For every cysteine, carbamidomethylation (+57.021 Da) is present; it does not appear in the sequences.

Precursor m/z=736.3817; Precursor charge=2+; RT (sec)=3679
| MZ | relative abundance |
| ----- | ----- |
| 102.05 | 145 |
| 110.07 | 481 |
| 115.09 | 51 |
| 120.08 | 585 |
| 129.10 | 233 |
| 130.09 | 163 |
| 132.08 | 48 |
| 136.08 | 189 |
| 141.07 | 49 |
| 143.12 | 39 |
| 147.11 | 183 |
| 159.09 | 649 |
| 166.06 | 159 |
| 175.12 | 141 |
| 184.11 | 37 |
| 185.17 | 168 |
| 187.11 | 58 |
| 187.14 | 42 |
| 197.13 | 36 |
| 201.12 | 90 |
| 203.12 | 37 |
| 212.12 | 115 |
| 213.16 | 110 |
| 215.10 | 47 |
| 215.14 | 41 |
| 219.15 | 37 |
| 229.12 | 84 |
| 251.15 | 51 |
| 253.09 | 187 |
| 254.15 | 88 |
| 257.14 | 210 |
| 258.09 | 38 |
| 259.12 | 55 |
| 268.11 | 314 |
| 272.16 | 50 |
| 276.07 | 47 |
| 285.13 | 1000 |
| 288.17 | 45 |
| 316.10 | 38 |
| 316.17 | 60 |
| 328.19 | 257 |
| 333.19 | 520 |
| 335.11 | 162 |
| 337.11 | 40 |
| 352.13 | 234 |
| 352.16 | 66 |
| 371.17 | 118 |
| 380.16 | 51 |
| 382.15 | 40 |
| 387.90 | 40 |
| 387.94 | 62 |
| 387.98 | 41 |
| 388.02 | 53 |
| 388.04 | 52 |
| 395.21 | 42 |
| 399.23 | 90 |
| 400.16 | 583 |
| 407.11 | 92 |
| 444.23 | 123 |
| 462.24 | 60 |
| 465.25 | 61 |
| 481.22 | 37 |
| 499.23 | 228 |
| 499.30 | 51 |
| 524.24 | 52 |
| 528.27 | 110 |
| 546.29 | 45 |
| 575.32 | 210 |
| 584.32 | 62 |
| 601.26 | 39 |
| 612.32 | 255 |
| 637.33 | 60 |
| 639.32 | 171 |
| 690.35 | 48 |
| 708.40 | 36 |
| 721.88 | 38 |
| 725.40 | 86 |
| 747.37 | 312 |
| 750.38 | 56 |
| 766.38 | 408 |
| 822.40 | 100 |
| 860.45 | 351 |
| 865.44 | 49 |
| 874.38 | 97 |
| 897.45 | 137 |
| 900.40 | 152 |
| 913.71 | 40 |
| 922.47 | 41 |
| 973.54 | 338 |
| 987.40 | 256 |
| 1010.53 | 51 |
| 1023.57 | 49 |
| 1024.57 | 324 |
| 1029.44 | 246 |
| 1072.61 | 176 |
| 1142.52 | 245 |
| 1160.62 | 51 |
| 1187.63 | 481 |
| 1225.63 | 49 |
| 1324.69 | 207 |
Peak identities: {"y_1 +K": 147.11, "y_2 +W": 333.19, "y_3 +E": 462.24, "y_4 +I": 575.32, "y_5 +D": 690.35, "y_6 +G": 747.37, "y_7 +L": 860.45, "y_8 +L": 973.54, "y_9 +V": 1072.61, "y_10 +D": 1187.63, "y_11 +H": 1324.69, "b_2 +FH": 285.13, "b_3 +D": 400.16, "b_4 +V": 499.23, "b_5 +L": 612.32, "b_6 +L": 725.40, "b_8 +GD": 897.45, "b_9 +I": 1010.53, "y_1-H2O": 129.10, "y_1-NH3": 130.09, "y_2-NH3": 316.17, "y_3-H2O": 444.23, "b_3-H2O": 382.15, "b_4-H2O": 481.22, "a_2": 257.14, "a_5": 584.32, "int. VL-CO": 185.17, "int. DV-CO": 187.11, "int. DI-CO": 201.12, "int. VL": 213.16, "int. DV": 215.10, "int. DI": 229.12, "int. HD": 253.09, "int. DVL": 328.19, "int. HDV": 352.16, "int. LLGD": 399.23, "int. HDVL": 465.25, "immonium E": 102.05, "immonium H": 110.07, "immonium F": 120.08, "immonium W": 159.09}
Top candidate: FHDVLLGDIEWK
Est. probability: 0.99
Modified residues: none | Precursor mass error: -1.3 ppm | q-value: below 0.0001

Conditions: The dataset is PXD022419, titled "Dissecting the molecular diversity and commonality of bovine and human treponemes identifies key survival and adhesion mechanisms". The protease used was trypsin. The instrument was Q Exactive.